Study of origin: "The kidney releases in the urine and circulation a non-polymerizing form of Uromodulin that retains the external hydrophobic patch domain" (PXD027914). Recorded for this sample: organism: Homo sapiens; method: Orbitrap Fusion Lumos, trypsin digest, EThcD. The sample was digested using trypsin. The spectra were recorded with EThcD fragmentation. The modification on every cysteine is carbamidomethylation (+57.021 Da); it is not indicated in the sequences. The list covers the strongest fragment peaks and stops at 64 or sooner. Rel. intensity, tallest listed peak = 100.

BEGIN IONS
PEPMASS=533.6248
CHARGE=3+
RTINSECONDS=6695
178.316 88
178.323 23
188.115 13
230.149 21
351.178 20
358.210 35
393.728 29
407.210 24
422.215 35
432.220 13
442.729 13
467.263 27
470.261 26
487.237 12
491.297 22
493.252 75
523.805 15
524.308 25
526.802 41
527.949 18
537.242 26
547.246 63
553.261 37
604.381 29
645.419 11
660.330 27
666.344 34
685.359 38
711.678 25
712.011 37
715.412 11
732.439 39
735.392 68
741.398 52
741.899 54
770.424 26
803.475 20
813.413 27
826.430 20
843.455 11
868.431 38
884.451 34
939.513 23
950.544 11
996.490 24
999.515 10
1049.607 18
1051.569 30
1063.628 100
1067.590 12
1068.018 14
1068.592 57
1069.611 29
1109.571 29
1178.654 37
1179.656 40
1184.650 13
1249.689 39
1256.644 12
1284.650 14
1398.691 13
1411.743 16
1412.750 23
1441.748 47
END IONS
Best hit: TKPFLQAFIDAYGK
Certainty: secure
Modifications: none
Chemical formula: C77H115N17O20
Calculated mass: 1597.8504 Da
Precursor mass error: +1.3 ppm
Intensity explained: 58%
Bond coverage: 13 of 13
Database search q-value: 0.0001
Order taken from the database: none
Peak labels:
ion	m/z
z2	188.115
b2	230.149
z3	351.178
b6 2+	358.210
b7 2+	393.728
y7 2+	407.210
z4	422.215
y8 2+	442.729
b8 2+	467.263
c4	491.297
b9 2+	523.805
precursor-NH3 3+	527.949
z5	537.242
y5	553.261
c5	604.381
y6	666.344
y12 2+	685.359
b6	715.412
c6	732.439
c13 2+	735.392
z13 2+	741.398
z13 2+ M+1	741.899
c7	803.475
y7	813.413
z8	868.431
y8	884.451
c8	950.544
z9	996.490
c9	1063.628
z10	1109.571
c10	1178.654
c10 M+1	1179.656
c11	1249.689
z11	1256.644
c12-H	1411.743
c12	1412.750